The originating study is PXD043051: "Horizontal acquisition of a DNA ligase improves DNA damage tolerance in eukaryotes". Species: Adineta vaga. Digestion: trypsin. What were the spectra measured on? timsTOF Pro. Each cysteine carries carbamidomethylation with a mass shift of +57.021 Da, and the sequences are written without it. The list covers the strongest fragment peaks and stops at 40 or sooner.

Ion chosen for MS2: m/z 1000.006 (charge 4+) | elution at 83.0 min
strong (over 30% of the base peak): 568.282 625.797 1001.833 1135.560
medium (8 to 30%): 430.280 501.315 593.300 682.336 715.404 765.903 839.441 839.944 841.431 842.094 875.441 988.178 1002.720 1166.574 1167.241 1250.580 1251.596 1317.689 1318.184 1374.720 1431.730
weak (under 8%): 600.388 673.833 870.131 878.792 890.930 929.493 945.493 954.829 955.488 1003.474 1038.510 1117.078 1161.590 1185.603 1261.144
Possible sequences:
  TLIYQHTLLFGNEFPQHPQQAGIIDPYCDVAGVVR (very likely, 90%)
Modified residues: only the fixed ones | Monoisotopic mass: 3995.9992 Da | Cleavages seen: 12 of 34 | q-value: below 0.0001 | Order not shown by the fragments: T1-E13, P15-G22, G32-R35
Assigned peaks: 430.280 [y(4)], 501.315 [y(5)], 568.282 [y(10)(2+)], 600.388 [y(6)], 625.797 [y(11)(2+)], 673.833 [y(12)-17(2+)], 682.336 [y(12)(2+)], 715.404 [y(7)], 765.903 [b(13)(2+)], 839.441 [b(14)(2+)], 839.944 [b(14)(2+) M+1], 875.441 [y(8)], 878.792 [b(23)(3+)], 954.829 [b(25)(3+)], 1038.510 [y(9)], 1135.560 [y(10)], 1250.580 [y(11)], 1261.144 [b(22)(2+)], 1317.689 [b(23)(2+)], 1318.184 [b(23)(2+) M+1], 1431.730 [b(25)(2+)]